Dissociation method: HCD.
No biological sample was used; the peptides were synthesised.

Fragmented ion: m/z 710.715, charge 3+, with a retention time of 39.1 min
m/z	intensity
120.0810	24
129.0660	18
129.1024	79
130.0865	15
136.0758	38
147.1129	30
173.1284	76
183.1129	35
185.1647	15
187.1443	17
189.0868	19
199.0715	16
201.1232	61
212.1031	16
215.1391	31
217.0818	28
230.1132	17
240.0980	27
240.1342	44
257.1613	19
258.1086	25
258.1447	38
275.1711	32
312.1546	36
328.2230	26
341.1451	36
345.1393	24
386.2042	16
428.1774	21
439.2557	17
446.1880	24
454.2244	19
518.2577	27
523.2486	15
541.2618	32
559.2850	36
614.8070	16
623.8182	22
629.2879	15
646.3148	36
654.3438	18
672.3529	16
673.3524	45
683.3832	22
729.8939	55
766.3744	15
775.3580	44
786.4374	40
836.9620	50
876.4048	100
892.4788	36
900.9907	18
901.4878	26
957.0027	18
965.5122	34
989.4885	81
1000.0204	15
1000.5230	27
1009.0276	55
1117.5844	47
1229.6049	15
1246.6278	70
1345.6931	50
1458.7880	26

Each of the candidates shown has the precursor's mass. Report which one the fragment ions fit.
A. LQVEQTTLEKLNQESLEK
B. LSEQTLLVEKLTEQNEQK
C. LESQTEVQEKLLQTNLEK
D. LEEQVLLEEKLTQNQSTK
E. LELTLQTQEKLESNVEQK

The answer is B, LSEQTLLVEKLTEQNEQK. Ion matches (b and y): 2 for A, 21 for B, 5 for C, 2 for D and 3 for E.

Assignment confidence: 99%
Ion assignments: y_1-H2O 129.1024, y_1-NH3 130.0865, y_1 147.1129, a_2 173.1284, b_2-H2O 183.1129, int(TL-CO) 187.1443, int(SE-CO) 189.0868, int(SE-H2O) 199.0715, b_2 201.1232, int(QT-H2O) 212.1031, int(TL) 215.1391, int(SE) 217.0818, int(QT) 230.1132, int(EQ-H2O) 240.0980, y_2-H2O 257.1613, int(EQ) 258.1086, y_2-NH3 258.1447, y_2 275.1711, b_3-H2O 312.1546, int(TLL) 328.2230, int(SEQ) 345.1393, y_3-H2O 386.2042, int(SEQT) 446.1880, y_4 518.2577, b_5-H2O 541.2618, y_10-H2O 2+ 614.8070, y_10 2+ 623.8182, y_5-NH3 629.2879, y_5 646.3148, b_6-H2O 654.3438, b_6 672.3529, y_11 2+ 673.3524, y_12 2+ 729.8939, y_6 775.3580, y_13 2+ 786.4374, y_14 2+ 836.9620, y_7 876.4048, y_15-NH3 2+ 892.4788, y_15 2+ 900.9907, y_15 2+ M+1 901.4878, y_16-NH3 2+ 957.0027, y_16 2+ 965.5122, y_8 989.4885, y_17-H2O 2+ 1000.0204, y_17-NH3 2+ 1000.5230, y_17 2+ 1009.0276, y_9 1117.5844, y_10-NH3 1229.6049, y_10 1246.6278, y_11 1345.6931, y_12 1458.7880